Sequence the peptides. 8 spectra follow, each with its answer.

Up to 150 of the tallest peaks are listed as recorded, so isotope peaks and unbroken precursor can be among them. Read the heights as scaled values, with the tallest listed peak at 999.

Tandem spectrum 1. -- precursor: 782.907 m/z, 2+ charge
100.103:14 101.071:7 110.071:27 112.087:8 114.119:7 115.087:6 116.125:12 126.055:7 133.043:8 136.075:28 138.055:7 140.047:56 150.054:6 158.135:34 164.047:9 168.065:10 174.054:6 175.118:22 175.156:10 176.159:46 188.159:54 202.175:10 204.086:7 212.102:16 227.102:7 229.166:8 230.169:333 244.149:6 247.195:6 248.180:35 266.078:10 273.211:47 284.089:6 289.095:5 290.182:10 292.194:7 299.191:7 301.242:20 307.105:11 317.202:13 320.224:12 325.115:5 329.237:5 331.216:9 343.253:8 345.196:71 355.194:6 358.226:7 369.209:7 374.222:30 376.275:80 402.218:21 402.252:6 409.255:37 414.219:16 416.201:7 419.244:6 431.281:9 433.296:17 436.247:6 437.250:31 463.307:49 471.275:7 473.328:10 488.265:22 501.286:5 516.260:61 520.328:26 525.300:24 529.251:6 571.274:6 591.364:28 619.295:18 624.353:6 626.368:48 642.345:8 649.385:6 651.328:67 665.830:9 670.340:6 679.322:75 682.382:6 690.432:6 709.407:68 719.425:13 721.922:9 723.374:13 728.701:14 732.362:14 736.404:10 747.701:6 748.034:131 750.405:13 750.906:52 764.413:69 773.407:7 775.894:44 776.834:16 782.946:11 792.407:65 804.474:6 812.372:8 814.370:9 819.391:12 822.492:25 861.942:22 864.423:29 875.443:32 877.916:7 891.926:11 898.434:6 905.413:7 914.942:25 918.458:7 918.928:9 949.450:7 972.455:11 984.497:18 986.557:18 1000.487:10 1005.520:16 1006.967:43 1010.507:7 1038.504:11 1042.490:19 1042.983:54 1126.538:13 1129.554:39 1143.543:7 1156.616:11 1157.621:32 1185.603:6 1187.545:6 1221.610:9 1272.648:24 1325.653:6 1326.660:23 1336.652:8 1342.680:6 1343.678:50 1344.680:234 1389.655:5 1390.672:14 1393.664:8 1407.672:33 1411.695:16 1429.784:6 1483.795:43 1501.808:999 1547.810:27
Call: (tmt)-DGNYIM(ox)YSK(tmt) [90%]
Protein match: Uncharacterized protein (NEMVEDRAFT_v1g9062, A7T9D8)
Precursor neutral mass: 1563.799 Da
Identified fragments: 230.169 intact tag; 376.275 y1; 679.322 b4; 345.196 b1; 764.413 a5; 709.407 y4-CH4SO; 651.328 a4; 792.407 b5; 516.260 b3; 750.906 p-CH4SO 2+; 463.307 y2; 626.368 y3; 875.443 b6-CH4SO; 374.222 a2; 136.075 imm(Y); 822.492 y5-CH4SO; 488.265 a3; 402.218 b2; 317.202 a1; 1038.504 b7-CH4SO; 1156.616 y8-CH4SO; 773.407 y4

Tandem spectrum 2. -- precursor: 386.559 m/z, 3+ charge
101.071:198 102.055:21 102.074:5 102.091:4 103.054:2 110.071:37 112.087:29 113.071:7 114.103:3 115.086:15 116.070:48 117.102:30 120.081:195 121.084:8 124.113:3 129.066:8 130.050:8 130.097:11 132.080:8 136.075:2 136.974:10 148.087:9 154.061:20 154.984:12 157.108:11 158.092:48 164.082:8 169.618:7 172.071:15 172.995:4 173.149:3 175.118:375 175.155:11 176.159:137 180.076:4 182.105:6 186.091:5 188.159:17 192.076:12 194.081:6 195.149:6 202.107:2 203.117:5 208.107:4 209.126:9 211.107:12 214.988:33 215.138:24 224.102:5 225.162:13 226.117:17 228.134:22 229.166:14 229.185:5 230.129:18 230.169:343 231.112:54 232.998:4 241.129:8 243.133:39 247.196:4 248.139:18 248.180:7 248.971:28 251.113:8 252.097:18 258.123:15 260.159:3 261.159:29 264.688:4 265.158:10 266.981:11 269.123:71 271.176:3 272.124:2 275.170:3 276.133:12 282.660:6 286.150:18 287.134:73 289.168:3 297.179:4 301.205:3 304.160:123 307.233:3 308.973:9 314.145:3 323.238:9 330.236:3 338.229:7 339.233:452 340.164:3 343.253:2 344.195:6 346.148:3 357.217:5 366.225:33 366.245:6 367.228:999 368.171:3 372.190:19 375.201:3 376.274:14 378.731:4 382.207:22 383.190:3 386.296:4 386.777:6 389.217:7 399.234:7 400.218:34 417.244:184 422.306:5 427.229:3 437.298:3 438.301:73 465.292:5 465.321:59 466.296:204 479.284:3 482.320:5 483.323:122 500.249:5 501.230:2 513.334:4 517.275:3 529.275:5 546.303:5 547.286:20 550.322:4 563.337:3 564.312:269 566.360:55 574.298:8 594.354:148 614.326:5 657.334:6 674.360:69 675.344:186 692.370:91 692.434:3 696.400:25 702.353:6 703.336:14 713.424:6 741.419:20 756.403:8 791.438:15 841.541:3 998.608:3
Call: (tmt)-HVQFLER [99%]
Protein match: BEACH domain-containing protein (NEMVEDRAFT_v1g10881, A7T0Y3)
Precursor neutral mass: 1156.655 Da
Identified fragments: 367.228 b1; 339.233 a1; 175.118 y1; 230.169 intact tag; 564.312 y4; 466.296 b2; 101.071 imm(Q); 120.081 imm(F); 675.344 y5-NH3; 417.244 y3; 594.354 b3; 304.160 y2; 692.370 y5; 287.134 y2-NH3; 438.301 a2; 674.360 y5-H2O; 566.360 a3; 158.092 y1-NH3; 243.133 int(LE); 110.071 imm(H); 400.218 y3-NH3; 112.087 imm(R-NH3); 261.159 int(FL); 215.138 int(LE-CO); 228.134 int(VQ); 102.055 imm(E); 547.286 y4-NH3; 741.419 b4; 286.150 y2-H2O; 248.139 int(QF-CO); 791.438 y6; 276.133 int(QF); 157.108 y1-H2O; 209.126 y3 2+; 121.084 imm(F) 13C; 389.217 int(QFL); 399.234 y3-H2O; 282.660 y4 2+; 713.424 a4; 546.303 y4-H2O; 102.074 imm(Q) 13C; 289.168 b3-NH3 2+; 375.201 int(VQF)

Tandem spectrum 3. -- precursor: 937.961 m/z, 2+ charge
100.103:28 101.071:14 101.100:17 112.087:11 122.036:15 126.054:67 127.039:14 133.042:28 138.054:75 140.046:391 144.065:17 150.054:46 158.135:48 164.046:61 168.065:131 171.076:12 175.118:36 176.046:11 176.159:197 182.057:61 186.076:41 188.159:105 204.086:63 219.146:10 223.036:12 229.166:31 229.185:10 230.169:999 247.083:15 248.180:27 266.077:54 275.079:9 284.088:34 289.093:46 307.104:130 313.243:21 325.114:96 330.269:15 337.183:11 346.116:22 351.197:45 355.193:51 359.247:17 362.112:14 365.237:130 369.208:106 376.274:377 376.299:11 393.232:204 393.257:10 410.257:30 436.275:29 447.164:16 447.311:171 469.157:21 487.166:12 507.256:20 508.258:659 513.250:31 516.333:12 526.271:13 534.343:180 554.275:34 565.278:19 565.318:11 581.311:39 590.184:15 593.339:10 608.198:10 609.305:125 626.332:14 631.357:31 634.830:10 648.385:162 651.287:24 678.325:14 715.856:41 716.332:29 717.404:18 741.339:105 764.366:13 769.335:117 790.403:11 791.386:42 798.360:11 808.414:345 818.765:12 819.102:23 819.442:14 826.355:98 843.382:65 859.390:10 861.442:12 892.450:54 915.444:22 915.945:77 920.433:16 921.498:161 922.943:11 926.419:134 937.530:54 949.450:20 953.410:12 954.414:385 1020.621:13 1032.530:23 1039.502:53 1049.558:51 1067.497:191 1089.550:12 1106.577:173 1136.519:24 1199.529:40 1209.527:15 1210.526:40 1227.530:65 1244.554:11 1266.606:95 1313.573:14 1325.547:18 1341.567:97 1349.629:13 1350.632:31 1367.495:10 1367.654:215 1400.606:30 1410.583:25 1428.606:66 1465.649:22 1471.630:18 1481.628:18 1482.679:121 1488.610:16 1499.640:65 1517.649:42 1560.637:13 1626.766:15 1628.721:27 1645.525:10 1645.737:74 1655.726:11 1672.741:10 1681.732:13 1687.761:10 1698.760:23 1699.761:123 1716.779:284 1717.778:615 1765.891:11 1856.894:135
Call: (tmt)-YDTC(cam)GQIC(cam)NSAK(tmt) [99%]
Protein match: Uncharacterized protein (NEMVEDRAFT_v1g211071, A7SEL3)
Precursor neutral mass: 1873.907 Da
Identified fragments: 230.169 intact tag; 508.258 b2; 954.414 b6; 376.274 y1; 808.414 y5; 1367.654 y10; 393.232 b1; 1067.497 b7; 534.343 y3; 1106.577 y8; 447.311 y2; 648.385 y4; 921.498 y6; 926.419 a6; 365.237 a1; 609.305 b3; 1482.679 y11; 769.335 b4; 741.339 a4; 826.355 b5; 1341.567 b9; 1266.606 y9; 1428.606 b10; 1227.530 b8; 1499.640 b11; 1039.502 a7; 1049.558 y7; 791.386 y5-NH3; 1199.529 a8; 581.311 a3; 1350.632 y10-NH3; 631.357 y4-NH3; 1400.606 a10; 133.042 imm(C(cam)); 1410.583 b10-H2O; 1032.530 y7-NH3; 1465.649 y11-NH3; 346.116 int(C(cam)GQ); 1481.628 b11-H2O; 359.247 y1-NH3; 447.164 int(TC(cam)GQ); 247.083 int(C(cam)N-CO); 1209.527 b8-H2O; 362.112 int(C(cam)NS); 1313.573 a9; 101.071 imm(Q); 1089.550 y8-NH3; 516.333 y3-H2O; 790.403 y5-H2O; 798.360 a5; 275.079 int(C(cam)N)

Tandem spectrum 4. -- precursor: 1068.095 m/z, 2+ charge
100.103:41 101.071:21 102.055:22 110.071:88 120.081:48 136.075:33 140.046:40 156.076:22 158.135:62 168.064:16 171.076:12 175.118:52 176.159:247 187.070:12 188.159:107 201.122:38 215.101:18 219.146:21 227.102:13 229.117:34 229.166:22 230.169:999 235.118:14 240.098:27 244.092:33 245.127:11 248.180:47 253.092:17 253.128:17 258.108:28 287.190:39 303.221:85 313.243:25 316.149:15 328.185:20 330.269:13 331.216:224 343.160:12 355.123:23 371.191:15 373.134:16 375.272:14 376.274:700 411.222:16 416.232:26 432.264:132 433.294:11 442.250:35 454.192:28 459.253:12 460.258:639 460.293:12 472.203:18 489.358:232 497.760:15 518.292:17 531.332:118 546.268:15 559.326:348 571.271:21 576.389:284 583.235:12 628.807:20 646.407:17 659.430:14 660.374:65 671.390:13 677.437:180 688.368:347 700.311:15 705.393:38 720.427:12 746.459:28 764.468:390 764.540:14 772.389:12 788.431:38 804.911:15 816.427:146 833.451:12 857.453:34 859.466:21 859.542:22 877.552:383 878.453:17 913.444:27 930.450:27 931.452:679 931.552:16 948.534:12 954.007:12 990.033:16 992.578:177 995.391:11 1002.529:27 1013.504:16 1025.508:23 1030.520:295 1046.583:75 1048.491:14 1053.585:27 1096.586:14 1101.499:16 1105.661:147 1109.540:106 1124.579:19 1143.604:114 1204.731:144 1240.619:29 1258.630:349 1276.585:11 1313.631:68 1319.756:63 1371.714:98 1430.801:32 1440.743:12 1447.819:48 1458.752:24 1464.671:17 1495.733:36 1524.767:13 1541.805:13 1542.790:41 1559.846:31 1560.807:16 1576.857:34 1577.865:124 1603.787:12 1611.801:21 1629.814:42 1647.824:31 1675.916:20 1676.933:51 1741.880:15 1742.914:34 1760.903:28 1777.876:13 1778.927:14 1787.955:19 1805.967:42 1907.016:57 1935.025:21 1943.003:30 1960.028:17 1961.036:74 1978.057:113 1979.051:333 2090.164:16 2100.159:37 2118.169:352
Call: (tmt)-TEVEQDVLDISTSLK(tmt) [99%]
Protein match: Ubiquitin carboxyl-terminal hydrolase (NEMVEDRAFT_v1g173572, A7SRN3)
Precursor neutral mass: 2134.175 Da
Identified fragments: 230.169 intact tag; 376.274 y1; 931.452 b6; 460.258 b2; 764.468 y5; 877.552 y6; 1258.630 b9; 559.326 b3; 688.368 b4; 1030.520 b7; 576.389 y3; 489.358 y2; 331.216 b1; 677.437 y4; 992.578 y7; 1105.661 y8; 816.427 b5; 1204.731 y9; 432.264 a2; 531.332 a3; 1143.604 b8; 1371.714 b10; 303.221 a1; 660.374 a4; 1319.756 y10; 1447.819 y11; 788.431 a5; 201.122 int(IS); 442.250 b2-H2O; 229.117 int(EV); 1576.857 y12; 244.092 int(QD); 1240.619 b9-H2O; 258.108 int(EQ); 746.459 y5-H2O; 240.098 int(EQ-H2O); 913.444 b6-H2O; 1002.529 a7; 1458.752 b11; 355.123 int(EQD-H2O); 102.055 imm(E); 859.542 y6-H2O; 101.071 imm(Q); 328.185 int(DVL); 1675.916 y13; 1787.955 y14-NH3; 215.101 int(DV); 472.203 int(VEQD); 373.134 int(EQD); 316.149 int(DIS); 659.430 y4-H2O; 1440.743 b11-H2O; 343.160 int(QDV)

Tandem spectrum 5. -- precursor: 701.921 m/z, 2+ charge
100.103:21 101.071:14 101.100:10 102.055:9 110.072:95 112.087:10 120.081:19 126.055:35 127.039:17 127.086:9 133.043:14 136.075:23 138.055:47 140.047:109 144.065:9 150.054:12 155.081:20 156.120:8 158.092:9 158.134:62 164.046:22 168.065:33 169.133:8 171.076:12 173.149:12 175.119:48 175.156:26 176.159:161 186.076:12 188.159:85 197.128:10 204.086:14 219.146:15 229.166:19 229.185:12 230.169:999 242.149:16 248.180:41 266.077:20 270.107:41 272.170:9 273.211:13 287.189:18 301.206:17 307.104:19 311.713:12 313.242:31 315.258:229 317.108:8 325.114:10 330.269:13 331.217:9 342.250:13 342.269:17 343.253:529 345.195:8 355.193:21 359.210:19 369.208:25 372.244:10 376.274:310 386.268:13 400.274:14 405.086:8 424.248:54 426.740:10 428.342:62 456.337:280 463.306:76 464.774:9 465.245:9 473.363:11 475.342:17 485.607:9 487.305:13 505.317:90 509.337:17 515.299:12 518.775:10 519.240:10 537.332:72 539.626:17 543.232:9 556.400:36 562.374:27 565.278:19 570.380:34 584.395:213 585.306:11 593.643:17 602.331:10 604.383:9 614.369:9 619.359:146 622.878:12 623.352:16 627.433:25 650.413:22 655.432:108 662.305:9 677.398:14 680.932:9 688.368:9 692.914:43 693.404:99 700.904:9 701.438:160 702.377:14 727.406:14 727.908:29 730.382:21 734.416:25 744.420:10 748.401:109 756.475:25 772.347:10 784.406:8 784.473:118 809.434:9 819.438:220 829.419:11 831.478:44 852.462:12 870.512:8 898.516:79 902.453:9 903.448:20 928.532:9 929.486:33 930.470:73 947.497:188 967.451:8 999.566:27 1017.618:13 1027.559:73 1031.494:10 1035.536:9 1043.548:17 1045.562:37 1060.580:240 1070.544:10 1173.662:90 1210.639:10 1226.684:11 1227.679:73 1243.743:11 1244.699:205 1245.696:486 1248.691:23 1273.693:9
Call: (tmt)-LIQAENEK(tmt) [99%]
Protein match: CID domain-containing protein (NEMVEDRAFT_v1g248113, A7SYN2)
Precursor neutral mass: 1401.827 Da
Identified fragments: 230.169 intact tag; 343.253 b1; 376.274 y1; 456.337 b2; 1060.580 y7; 315.258 a1; 819.438 y5; 584.395 b3; 947.497 y6; 619.359 y3; 784.473 b5; 748.401 y4; 655.432 b4; 693.404 p-NH3 2+; 505.317 y2; 898.516 b6; 930.470 y6-NH3; 1027.559 b7; 428.342 a2; 692.914 p-H2O 2+; 556.400 a3; 929.486 y6-H2O; 999.566 a7; 756.475 a5; 627.433 a4; 1043.548 y7-NH3; 242.149 int(IQ); 101.071 imm(Q); 487.305 y2-H2O; 602.331 y3-NH3; 465.245 y6-H2O 2+; 102.055 imm(E)

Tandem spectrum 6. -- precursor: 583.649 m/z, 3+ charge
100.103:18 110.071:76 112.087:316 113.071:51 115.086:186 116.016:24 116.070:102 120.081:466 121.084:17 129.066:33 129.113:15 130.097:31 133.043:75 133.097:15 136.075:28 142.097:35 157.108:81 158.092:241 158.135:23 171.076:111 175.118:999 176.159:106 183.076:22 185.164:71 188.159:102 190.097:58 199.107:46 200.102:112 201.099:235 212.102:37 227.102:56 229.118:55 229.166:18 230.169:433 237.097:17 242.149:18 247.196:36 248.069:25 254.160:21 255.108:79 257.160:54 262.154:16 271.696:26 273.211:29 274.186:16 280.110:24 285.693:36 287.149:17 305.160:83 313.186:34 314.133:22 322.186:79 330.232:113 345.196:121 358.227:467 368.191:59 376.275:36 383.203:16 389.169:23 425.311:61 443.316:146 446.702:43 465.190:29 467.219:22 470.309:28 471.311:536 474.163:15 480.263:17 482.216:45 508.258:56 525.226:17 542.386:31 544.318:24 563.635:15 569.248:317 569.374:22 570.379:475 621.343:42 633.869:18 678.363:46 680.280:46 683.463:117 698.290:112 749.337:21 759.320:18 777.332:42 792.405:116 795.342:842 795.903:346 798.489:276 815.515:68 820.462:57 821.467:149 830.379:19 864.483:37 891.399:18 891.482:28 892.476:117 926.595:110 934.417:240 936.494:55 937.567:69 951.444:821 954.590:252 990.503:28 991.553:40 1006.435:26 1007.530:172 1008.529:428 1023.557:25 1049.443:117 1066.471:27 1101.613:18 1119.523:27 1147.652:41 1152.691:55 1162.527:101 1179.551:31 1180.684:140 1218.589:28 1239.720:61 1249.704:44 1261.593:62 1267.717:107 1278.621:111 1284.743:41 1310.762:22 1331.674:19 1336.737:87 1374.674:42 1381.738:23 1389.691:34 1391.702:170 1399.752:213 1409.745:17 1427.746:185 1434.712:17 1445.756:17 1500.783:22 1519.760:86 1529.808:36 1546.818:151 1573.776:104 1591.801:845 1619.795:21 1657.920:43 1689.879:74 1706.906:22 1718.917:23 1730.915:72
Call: (tmt)-QIVLDRPESC(cam)FR [99%]
Protein match: Clu domain-containing protein (NEMVEDRAFT_v1g60050, A7RFD0)
Precursor neutral mass: 1747.925 Da
Identified fragments: 175.118 y1; 795.342 y6; 951.444 y7; 471.311 b2; 570.379 b3; 358.227 b1; 120.081 imm(F); 230.169 intact tag; 569.248 y4; 112.087 imm(R-NH3); 798.489 b5; 954.590 b6; 158.092 y1-NH3; 934.417 y7-NH3; 1399.752 a10; 1427.746 b10; 1391.702 y11; 443.316 a2; 1180.684 b8; 1049.443 y8-NH3; 683.463 b4; 330.232 a1; 698.290 y5; 1278.621 y10; 926.595 a6; 1267.717 b9; 1162.527 y9-NH3; 305.160 y2-NH3; 157.108 y1-H2O; 322.186 y2; 133.043 imm(C(cam)); 937.567 b6-NH3; 1261.593 y10-NH3; 1239.720 a9; 227.102 int(PE); 1152.691 a8; 229.118 int(LD); 680.280 y5-H2O; 199.107 int(PE-CO); 482.216 y3; 1249.704 b9-H2O; 777.332 y6-H2O; 1374.674 y11-NH3; 542.386 a3; 1179.551 y9; 465.190 y3-NH3; 1066.471 y8; 248.069 int(SC(cam)); 389.169 y6-H2O 2+; 314.133 int(PES); 467.219 y7-H2O 2+; 254.160 int(RP); 1409.745 b10-H2O; 525.226 y8-NH3 2+; 121.084 imm(F) 13C; 383.203 int(RPE); 474.163 int(PESC(cam)); 129.113 imm(R)

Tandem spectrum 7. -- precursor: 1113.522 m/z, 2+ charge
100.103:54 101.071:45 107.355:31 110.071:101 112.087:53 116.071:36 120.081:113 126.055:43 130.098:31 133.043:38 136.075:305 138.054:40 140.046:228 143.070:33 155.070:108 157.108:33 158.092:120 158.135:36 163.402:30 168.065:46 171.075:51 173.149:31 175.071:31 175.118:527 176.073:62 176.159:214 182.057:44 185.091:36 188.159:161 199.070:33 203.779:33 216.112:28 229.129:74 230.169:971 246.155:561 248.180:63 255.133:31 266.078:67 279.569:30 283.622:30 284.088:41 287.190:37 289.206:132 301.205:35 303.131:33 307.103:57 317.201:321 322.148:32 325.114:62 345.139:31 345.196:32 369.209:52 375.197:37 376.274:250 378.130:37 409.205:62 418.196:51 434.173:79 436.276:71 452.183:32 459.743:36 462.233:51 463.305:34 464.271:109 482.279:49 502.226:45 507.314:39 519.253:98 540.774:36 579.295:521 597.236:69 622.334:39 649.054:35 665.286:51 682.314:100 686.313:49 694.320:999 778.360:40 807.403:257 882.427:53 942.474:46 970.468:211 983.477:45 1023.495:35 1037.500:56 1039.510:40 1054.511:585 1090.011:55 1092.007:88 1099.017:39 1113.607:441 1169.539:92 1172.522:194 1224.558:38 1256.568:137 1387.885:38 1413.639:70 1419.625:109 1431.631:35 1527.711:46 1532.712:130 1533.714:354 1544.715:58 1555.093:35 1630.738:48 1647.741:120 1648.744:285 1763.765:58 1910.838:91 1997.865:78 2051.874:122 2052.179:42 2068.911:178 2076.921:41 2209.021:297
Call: (tmt)-SFDDLYSDATSLYGSEAR [99%]
Protein match: Uncharacterized protein (NEMVEDRAFT_v1g218266, A7SVU4)
Precursor neutral mass: 2225.029 Da
Identified fragments: 694.320 b4; 230.169 intact tag; 1054.511 y10; 246.155 y2; 175.118 y1; 579.295 b3; 317.201 b1; 136.075 imm(Y); 807.403 b5; 970.468 b6; 1172.522 b8; 1256.568 y12; 289.206 a1; 1532.712 y14; 1647.741 y15; 158.092 y1-NH3; 120.081 imm(F); 1419.625 y13; 464.271 b2; 682.314 y6; 519.253 y5; 1169.539 y11; 229.129 y2-NH3; 436.276 a2; 1413.639 b11-H2O; 1544.715 b12; 882.427 y8; 112.087 imm(R-NH3); 462.233 y4; 665.286 y6-NH3; 942.474 a6; 502.226 y5-NH3; 983.477 y9; 778.360 y7-NH3; 378.130 int(FDD); 375.197 y3; 1431.631 b11; 157.108 y1-H2O; 345.139 int(GSEA)

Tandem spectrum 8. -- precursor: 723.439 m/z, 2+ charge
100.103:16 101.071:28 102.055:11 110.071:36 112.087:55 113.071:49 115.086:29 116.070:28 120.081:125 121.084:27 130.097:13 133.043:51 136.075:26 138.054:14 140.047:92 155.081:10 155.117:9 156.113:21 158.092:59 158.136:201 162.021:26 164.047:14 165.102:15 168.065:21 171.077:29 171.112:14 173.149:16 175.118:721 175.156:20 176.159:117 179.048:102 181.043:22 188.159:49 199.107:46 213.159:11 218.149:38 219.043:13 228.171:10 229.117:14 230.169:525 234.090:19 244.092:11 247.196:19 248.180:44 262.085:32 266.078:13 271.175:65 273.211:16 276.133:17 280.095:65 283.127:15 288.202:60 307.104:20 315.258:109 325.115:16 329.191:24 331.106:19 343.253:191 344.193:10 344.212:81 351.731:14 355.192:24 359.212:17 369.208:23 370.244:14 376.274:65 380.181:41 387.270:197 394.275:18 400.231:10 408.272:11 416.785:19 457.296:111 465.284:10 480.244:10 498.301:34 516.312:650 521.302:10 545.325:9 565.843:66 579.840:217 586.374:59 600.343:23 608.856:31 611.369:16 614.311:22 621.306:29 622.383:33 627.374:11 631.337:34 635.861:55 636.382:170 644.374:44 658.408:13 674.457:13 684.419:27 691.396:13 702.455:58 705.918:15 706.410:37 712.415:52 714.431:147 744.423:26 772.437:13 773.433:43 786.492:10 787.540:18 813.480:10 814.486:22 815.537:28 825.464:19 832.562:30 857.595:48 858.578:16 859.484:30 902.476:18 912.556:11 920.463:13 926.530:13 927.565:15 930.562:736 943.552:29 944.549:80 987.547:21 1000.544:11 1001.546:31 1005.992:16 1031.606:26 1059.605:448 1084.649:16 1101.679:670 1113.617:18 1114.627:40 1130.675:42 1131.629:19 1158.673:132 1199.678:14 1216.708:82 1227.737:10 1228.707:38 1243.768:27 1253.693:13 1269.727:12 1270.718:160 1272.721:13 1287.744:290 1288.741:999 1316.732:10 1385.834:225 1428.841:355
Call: (tmt)-DK(tmt)IDEVLR [99%]
Protein match: Laminin subunit gamma-1 (NEMVEDRAFT_v1g119462, A7SIF3)
Precursor neutral mass: 1444.863 Da
Identified fragments: 930.562 b4; 175.118 y1; 1101.679 y7; 516.312 y4; 230.169 intact tag; 1059.605 b5; 579.840 b6 2+; 387.270 y3; 636.382 b7 2+; 714.431 p-H2O 2+; 1158.673 b6; 271.175 y2-NH3; 288.202 y2; 158.092 y1-NH3; 586.374 int(K(tmt)ID); 702.455 b2; 112.087 imm(R-NH3); 1130.675 a6; 498.301 y4-H2O; 631.337 y5; 815.537 b3; 1031.606 a5; 744.423 y6; 614.311 y5-NH3; 787.540 a3; 1084.649 y7-NH3; 370.244 y3-NH3; 229.117 int(ID); 674.457 a2; 912.556 b4-H2O; 627.374 b7-H2O 2+; 213.159 int(VL); 102.055 imm(E); 521.302 b5-H2O 2+

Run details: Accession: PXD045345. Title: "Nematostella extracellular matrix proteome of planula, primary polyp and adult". Sample: Nematostella vectensis. The study defines the extracellular matrix proteome (matrisome) of the sea anemone Nematostella vectensis and how it changes across life stages. Decellularized mesoglea from planula larvae (3 dpf), primary polyps (10 dpf) and adults was analysed in biological triplicates by TMT9plex quantitative proteomics with high pH fractionation. The protease used was trypsin. What were the spectra measured on? Q Exactive.